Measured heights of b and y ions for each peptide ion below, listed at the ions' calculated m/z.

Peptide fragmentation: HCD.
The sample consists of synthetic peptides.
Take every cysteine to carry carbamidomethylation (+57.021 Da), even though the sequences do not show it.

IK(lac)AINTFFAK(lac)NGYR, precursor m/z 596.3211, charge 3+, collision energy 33
mz:175.119 ab:15 [y1+]
mz:314.207 ab:17 [b2+]
mz:338.182 ab:6 [y2+]
mz:355.185 ab:4 [y5++]
mz:357.213 ab:3 [b6++]
mz:385.245 ab:33 [b3+]
mz:395.204 ab:13 [y3+]
mz:464.238 ab:4 [y7++]
mz:498.329 ab:16 [b4+]
mz:509.247 ab:37 [y4+]
mz:612.372 ab:12 [b5+]
mz:709.363 ab:44 [y5+]
mz:713.419 ab:25 [b6+]
mz:780.400 ab:64 [y6+]
mz:860.488 ab:3 [b7+]
mz:927.468 ab:100 [y7+]
mz:1074.537 ab:6 [y8+]
mz:1078.593 ab:3 [b9+]

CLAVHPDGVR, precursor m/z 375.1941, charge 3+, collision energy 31
mz:166.108 ab:1 [y3++]
mz:175.119 ab:26 [y1+]
mz:272.148 ab:42 [y5++]
mz:274.122 ab:10 [b2+]
mz:274.187 ab:1 [y2+]
mz:291.147 ab:3 [b5++]
mz:331.209 ab:33 [y3+]
mz:340.677 ab:72 [y6++]
mz:345.159 ab:15 [b3+]
mz:390.212 ab:11 [y7++]
mz:425.730 ab:46 [y8++]
mz:444.228 ab:5 [b4+]
mz:446.236 ab:18 [y4+]
mz:475.232 ab:1 [b9++]
mz:482.272 ab:24 [y9++]
mz:543.289 ab:100 [y5+]
mz:581.286 ab:2 [b5+]
mz:678.339 ab:1 [b6+]
mz:680.347 ab:17 [y6+]
mz:779.416 ab:2 [y7+]
mz:850.388 ab:1 [b8+]
mz:850.453 ab:1 [y8+]

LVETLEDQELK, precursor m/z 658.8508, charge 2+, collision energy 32
mz:147.113 ab:19 [y1+]
mz:213.160 ab:100 [b2+]
mz:260.197 ab:12 [y2+]
mz:342.202 ab:21 [b3+]
mz:389.239 ab:6 [y3+]
mz:437.729 ab:7 [y7++]
mz:443.250 ab:4 [b4+]
mz:517.298 ab:21 [y4+]
mz:556.334 ab:1 [b5+]
mz:632.325 ab:25 [y5+]
mz:761.368 ab:46 [y6+]
mz:874.452 ab:20 [y7+]
mz:975.499 ab:47 [y8+]
mz:1057.505 ab:1 [b9+]
mz:1104.542 ab:80 [y9+]
mz:1170.589 ab:1 [b10+]
mz:1203.610 ab:8 [y10+]

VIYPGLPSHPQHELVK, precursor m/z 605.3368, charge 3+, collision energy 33
mz:147.113 ab:27 [y1+]
mz:213.160 ab:100 [b2+]
mz:246.181 ab:13 [y2+]
mz:359.265 ab:6 [y3+]
mz:376.223 ab:6 [b3+]
mz:425.743 ab:16 [y7++]
mz:488.308 ab:4 [y4+]
mz:494.272 ab:9 [y8++]
mz:586.315 ab:71 [y10++]
mz:625.367 ab:9 [y5+]
mz:642.857 ab:11 [y11++]
mz:671.367 ab:26 [y12++]
mz:719.894 ab:98 [y13++]
mz:728.373 ab:4 [b13++]
mz:801.425 ab:27 [y14++]
mz:850.478 ab:52 [y7+]
mz:987.537 ab:6 [y8+]
mz:1074.569 ab:7 [y9+]
mz:1171.622 ab:51 [y10+]
mz:1341.727 ab:6 [y12+]

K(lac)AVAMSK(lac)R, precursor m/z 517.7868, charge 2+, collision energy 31
mz:175.119 ab:21 [y1+]
mz:272.160 ab:64 [b2+]
mz:297.157 ab:2 [y4++]
mz:371.229 ab:60 [b3+]
mz:375.235 ab:4 [y2+]
mz:382.210 ab:1 [y6++]
mz:442.266 ab:8 [b4+]
mz:462.267 ab:18 [y3+]
mz:593.308 ab:43 [y4+]
mz:660.339 ab:1 [b6+]
mz:664.345 ab:100 [y5+]
mz:763.413 ab:98 [y6+]
mz:834.450 ab:39 [y7+]
mz:860.455 ab:1 [b7+]

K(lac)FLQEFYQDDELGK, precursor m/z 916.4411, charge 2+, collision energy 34
mz:147.113 ab:12 [y1+]
mz:204.134 ab:33 [y2+]
mz:317.218 ab:25 [y3+]
mz:348.192 ab:100 [b2+]
mz:446.261 ab:19 [y4+]
mz:461.276 ab:77 [b3+]
mz:561.288 ab:25 [y5+]
mz:589.334 ab:8 [b4+]
mz:622.278 ab:2 [y10++]
mz:676.315 ab:34 [y6+]
mz:718.377 ab:8 [b5+]
mz:804.373 ab:29 [y7+]
mz:865.445 ab:4 [b6+]
mz:967.437 ab:47 [y8+]
mz:1028.509 ab:3 [b7+]
mz:1114.505 ab:56 [y9+]
mz:1243.548 ab:52 [y10+]
mz:1371.606 ab:24 [y11+]
mz:1484.690 ab:47 [y12+]
mz:1631.759 ab:9 [y13+]